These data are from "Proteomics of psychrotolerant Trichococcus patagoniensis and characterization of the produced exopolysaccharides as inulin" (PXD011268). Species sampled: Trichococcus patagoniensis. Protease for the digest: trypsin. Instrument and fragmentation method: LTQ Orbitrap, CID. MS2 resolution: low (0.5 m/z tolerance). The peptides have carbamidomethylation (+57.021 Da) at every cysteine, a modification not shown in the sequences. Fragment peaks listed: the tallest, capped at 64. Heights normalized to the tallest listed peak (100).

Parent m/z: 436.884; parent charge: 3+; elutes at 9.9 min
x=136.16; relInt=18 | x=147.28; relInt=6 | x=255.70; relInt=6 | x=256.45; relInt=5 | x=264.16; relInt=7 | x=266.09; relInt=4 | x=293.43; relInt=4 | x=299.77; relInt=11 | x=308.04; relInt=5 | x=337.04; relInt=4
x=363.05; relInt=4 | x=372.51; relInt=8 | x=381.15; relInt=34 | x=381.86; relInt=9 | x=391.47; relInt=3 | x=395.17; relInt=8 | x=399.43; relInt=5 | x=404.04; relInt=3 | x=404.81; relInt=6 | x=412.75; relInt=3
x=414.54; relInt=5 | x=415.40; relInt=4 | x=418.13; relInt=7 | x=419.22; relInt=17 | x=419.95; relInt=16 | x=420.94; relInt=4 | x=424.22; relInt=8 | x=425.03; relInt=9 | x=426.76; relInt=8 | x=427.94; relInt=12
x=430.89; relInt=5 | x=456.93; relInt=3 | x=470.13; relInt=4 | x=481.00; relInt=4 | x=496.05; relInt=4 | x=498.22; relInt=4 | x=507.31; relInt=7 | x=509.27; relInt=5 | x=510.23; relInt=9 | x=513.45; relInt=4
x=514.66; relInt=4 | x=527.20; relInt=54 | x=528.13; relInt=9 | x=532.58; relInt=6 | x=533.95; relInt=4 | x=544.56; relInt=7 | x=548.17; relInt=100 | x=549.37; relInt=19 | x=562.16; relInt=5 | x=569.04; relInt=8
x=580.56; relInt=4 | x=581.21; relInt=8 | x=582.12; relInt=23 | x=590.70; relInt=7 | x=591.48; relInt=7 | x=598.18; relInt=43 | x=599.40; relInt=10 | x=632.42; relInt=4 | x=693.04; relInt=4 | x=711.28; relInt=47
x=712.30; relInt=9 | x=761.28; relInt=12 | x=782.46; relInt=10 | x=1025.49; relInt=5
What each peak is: 527.20: y4; 264.16: y4++; 598.18: y5; 299.77: y5++; 761.28: y6; 381.15: y6++; 419.22: b3; 548.17: b4; 711.28: b5; 782.46: b6; 1025.49: b8; 582.12: b9++; 266.09: y2-H2O; 395.17: y3-H2O; 509.27: y4-H2O; 510.23: y4-NH3; 581.21: y5-NH3; 136.16: imm(Y); 528.13: y4 M+1; 712.30: b5 M+1
Ranking: {"RVYEYANEHK": "99%"}
Elemental formula: C58H85N17O18
Calculated mass: 1307.6258 Da
Intensity explained: 62%
Backbone bonds with an ion: 6 of 9
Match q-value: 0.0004
Order taken from the database: R1-Y3, N7-E8